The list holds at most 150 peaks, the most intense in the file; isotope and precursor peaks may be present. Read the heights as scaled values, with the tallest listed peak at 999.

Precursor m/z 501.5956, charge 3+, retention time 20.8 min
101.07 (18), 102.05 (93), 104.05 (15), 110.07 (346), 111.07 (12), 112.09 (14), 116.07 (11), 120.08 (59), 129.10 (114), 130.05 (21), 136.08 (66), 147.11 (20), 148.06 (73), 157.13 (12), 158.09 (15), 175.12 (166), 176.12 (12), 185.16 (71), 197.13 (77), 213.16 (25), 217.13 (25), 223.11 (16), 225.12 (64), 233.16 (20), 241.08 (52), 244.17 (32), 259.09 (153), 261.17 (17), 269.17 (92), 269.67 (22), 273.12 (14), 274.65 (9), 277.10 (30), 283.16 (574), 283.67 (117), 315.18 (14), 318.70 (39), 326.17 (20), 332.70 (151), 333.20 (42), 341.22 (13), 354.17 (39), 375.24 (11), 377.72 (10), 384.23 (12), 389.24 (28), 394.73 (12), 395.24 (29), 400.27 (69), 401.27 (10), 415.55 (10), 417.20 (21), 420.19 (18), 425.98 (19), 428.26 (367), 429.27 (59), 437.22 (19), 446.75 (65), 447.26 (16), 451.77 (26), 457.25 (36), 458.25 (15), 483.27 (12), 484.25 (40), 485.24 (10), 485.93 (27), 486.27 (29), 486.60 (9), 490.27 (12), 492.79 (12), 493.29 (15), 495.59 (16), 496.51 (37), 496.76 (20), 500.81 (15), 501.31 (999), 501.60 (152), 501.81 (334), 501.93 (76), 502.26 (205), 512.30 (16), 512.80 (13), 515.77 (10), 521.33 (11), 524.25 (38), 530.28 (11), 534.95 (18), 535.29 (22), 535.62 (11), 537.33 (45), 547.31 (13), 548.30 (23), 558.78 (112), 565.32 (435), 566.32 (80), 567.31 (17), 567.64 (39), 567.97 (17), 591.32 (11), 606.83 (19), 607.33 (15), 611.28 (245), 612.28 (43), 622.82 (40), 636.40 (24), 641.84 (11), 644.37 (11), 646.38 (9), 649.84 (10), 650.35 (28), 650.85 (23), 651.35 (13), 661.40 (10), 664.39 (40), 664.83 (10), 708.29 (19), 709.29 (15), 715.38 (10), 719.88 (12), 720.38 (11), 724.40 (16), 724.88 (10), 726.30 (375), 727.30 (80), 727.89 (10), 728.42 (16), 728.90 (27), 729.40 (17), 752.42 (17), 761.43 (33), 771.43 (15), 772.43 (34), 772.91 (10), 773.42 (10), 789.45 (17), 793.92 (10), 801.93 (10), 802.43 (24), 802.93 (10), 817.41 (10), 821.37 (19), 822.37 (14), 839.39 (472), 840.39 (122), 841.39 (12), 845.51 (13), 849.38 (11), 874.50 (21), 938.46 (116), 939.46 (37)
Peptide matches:
1) RGTLHVLDSSFDR | almost certain
Modifications: none
Calculated mass: 1501.7637 Da
Mass error: +0.8 ppm
Matched intensity: 54%
Bond coverage: 9 of 12
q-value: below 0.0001
Protein match: Phosphoglucomutase/phosphomannomutase alpha/beta/alpha domain I (Amuc_0155, B2ULV5)
Protein positions: 244-256
Organism: Akkermansia muciniphila
Precursor neutral mass: 1501.765 Da
Residues whose order the peaks leave open: R1-T3, F11-D12
Identified fragments: 175.12 y1, 437.22 y3, 524.25 y4, 611.28 y5, 726.30 y6, 839.39 y7, 938.46 y8, 315.18 b3, 158.09 b3^2, 428.26 b4, 565.32 b5, 283.16 b5^2, 664.39 b6, 332.70 b6^2, 389.24 b7^2, 446.75 b8^2, 490.27 b9^2, 664.83 b12^2, 273.12 y2-NH3, 708.29 y6-H2O, 821.37 y7-H2O, 547.31 b5-H2O, 274.65 b5-NH3^2, 646.38 b6-H2O, 400.27 a4, 537.33 a5, 495.59 prec-H2O^3, 501.60 prec^3, 185.16 internal VL-CO, 213.16 internal VL, 110.07 Imm-H, 112.09 Imm-R-NH3, 120.08 Imm-F, 111.07 Imm-H isotope, 176.12 y1 isotope, 283.67 b5^2 isotope, 333.20 b6^2 isotope, 401.27 a4 isotope, 429.27 b4 isotope, 447.26 b8^2 isotope, 501.93 prec^3 isotope, 566.32 b5 isotope, 612.28 y5 isotope, 709.29 y6-H2O isotope, 727.30 y6 isotope, 822.37 y7-H2O isotope, 840.39 y7 isotope, 841.39 y7 2nd isotope, 939.46 y8 isotope

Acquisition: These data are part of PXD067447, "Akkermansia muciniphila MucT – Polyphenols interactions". Sample: Akkermansia muciniphila ATCC BAA-835. The sample: strain: MucT (ATCC BAA-835); material: cells; medium: basal medium; treatment: vehicle control; time: 21 h. Proteins were cut into peptides with trypsin. Spectra were acquired by HCD fragmentation; the instrument was Orbitrap Exploris 480.